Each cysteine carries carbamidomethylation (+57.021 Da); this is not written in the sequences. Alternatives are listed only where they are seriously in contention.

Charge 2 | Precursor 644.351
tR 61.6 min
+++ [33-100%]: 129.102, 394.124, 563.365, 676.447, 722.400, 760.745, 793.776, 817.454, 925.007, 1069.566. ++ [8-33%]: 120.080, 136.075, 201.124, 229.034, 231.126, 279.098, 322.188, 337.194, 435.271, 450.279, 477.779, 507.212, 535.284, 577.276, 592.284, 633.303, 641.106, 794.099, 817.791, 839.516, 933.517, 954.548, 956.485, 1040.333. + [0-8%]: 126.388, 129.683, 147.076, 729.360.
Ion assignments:
m/z 337.194: b_3
m/z 450.279: b_4
m/z 563.365: b_5
m/z 676.447: b_6
m/z 839.516: b_7
m/z 954.548: b_8
m/z 477.779: b_8 2+
m/z 1069.566: b_9
m/z 535.284: b_9 2+
m/z 201.124: y_2-H2O
m/z 322.188: int HAL
m/z 394.124: int YDD
m/z 435.271: int HALI
m/z 136.075: immonium Y
Proposed sequence: KHALIIYDDLS (confidence 99%)
Modifications: none
Chemical formula: C59H94N14O18
Calculated mass: 1286.6871 Da
Share of listed intensity explained: 45%
Bonds covered: 7 of 10
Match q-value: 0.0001
Taxon: Homo sapiens
Measured neutral mass: 1286.687 Da
Residues whose order the peaks leave open: K1-A3, L10-S11

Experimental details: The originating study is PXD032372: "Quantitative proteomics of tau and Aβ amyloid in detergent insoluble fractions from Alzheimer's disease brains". Organism(s): Homo sapiens. Sample conditions: material: frontal cortex; clinical group: Alzheimer's disease. The digest was prepared with Lys-N. Acquisition details: instrument Orbitrap Eclipse, fragmentation HCD.